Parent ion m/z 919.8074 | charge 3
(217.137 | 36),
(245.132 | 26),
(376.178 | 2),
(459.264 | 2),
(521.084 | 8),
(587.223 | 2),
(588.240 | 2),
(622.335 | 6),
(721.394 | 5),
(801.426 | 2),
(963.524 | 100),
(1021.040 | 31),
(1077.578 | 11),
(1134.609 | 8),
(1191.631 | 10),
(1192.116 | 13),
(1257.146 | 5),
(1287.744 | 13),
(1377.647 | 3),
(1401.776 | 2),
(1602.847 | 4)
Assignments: 217.137 (a2); 245.132 (b2); 376.178 (b3); 459.264 (y5); 587.223 (b5-NH3); 622.335 (y6); 721.394 (y7); 801.426 (y15²⁺); 963.524 (y18²⁺); 1021.040 (y19²⁺); 1077.578 (y20²⁺); 1134.609 (y21²⁺); 1191.631 (y22²⁺); 1257.146 (y23²⁺); 1287.744 (y12); 1401.776 (y13)
Best hit: MLMNNLDPQVAENPKELVVYGGIGR [firm, 99%]
Modified residues: none; Chemical formula: C120H197N33O37S2; Explained intensity: 90%; Backbone bonds with an ion: 12 of 24; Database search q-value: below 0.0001; From protein: Urocanate hydratase (hutU, Q88CZ6); Location: 33-57; Species: Pseudomonas putida

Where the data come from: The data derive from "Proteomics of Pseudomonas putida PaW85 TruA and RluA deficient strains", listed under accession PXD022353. The sample comes from Pseudomonas putida KT2440. Recorded for this sample: strain: PaW85 (KT2440 isogenic); material: whole cells; genotype: wild type; medium: M9 glucose + casamino acids; time: mid-log phase. Cleaved with trypsin. Source instrument: LTQ Orbitrap XL.